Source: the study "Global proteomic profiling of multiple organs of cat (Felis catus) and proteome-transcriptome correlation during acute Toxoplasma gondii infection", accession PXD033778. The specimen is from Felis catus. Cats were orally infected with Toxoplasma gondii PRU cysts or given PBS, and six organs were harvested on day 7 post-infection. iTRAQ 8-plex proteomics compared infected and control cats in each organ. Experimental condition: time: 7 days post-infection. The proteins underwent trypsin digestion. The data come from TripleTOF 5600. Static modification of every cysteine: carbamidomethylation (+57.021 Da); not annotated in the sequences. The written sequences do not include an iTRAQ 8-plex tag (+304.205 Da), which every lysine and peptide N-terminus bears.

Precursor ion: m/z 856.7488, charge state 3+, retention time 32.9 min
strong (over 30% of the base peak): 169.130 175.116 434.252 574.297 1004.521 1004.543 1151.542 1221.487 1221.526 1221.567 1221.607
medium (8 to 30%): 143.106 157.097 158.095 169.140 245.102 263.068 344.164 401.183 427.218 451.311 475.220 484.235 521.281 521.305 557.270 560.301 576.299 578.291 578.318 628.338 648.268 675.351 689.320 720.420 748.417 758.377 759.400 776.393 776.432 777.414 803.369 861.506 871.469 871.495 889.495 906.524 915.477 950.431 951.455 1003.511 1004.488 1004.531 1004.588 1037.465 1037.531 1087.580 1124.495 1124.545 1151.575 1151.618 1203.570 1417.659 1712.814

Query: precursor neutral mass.
That works out to 2567.225 Da: (m/z − 1.00728) × 3.

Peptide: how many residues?
It has 21 residues.

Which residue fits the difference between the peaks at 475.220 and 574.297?
They sit 99.077 apart, and that matches valine (V) (residue mass 99.068).

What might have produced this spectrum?
* ESGPTLDM(+15.99)PVPSSFNDVGQDR: almost certain

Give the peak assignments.
157.097 (internal-VG) | 158.095 (y1-17) | 175.116 (y1) | 263.068 (internal-DM(+15.99)) | 344.164 (internal-M(+15.99)PV) | 401.183 (y3-17) | 427.218 (internal-PTLD) | 434.252 (b1) | 475.220 (y4) | 521.281 (b2) | 557.270 (y5-17) | 560.301 (b3-18) | 574.297 (y5) | 578.318 (b3) | 675.351 (b4) | 689.320 (y6) | 803.369 (y7) | 871.495 (b6-18) | 889.495 (b6) | 950.431 (y8) | 1004.521 (b7) | 1037.465 (y9) | 1124.495 (y10) | 1151.542 (b8) | 1221.567 (y11) | 1417.659 (y13)